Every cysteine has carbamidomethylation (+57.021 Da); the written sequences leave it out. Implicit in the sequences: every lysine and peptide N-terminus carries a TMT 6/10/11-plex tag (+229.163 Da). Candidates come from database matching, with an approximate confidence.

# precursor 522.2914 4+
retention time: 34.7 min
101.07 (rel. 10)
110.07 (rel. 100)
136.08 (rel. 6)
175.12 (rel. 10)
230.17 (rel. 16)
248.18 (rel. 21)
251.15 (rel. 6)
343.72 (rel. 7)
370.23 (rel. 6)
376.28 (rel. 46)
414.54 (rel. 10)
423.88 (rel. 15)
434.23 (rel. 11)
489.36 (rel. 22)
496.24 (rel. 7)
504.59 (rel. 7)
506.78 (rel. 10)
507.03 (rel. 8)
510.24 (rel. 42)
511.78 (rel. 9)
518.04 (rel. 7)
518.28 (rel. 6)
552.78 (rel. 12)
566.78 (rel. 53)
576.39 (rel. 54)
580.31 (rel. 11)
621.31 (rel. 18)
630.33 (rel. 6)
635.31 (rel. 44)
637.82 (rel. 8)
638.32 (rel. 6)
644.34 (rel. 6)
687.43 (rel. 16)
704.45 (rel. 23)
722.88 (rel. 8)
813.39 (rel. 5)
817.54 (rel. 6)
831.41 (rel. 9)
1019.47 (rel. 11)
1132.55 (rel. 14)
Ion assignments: y1 at 376.28 | y2 at 489.36 | y3 at 576.39 | y4 at 704.45 | y5 at 817.54 | b6 at 1019.47 | b6++ at 510.24 | b7 at 1132.55 | b7++ at 566.78 | b8++ at 635.31 | b8+++ at 423.88 | y4-NH3 at 687.43 | y4-H2O++ at 343.72 | precursor-NH3++++ at 518.04 | IH internal at 251.15 | immonium Q at 101.07 | immonium H at 110.07 | whole tag at 230.17 | precursor-NH3++++ iso1 at 518.28
Matches:
  ERDEMEIHLQSLK, probability 99%
Modifications: only the fixed ones; Formula: C84[13C]8H154N22[15N]2O28S; Cleavages seen: 7 of 12; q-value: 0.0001; Protein: Golgin A3 (Golga3, D3ZLD5); Location: 924-936; Species: Rattus norvegicus; Stretches of unproven order: E1-E6

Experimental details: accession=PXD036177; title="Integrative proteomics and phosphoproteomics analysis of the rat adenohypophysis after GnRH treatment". The sample is from Rattus norvegicus. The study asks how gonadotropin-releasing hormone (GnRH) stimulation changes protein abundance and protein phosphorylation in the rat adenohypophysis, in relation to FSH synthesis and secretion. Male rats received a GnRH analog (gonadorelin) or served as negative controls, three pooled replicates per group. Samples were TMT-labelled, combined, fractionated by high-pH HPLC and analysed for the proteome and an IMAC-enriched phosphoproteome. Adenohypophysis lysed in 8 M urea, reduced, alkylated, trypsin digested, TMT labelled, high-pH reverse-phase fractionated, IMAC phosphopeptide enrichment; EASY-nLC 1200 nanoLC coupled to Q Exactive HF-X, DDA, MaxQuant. Conditions of this sample: material: adenohypophysis; multiplexed conditions: negative control and GnRH (gonadorelin) treated. The protease here was trypsin. Fragmentation: HCD.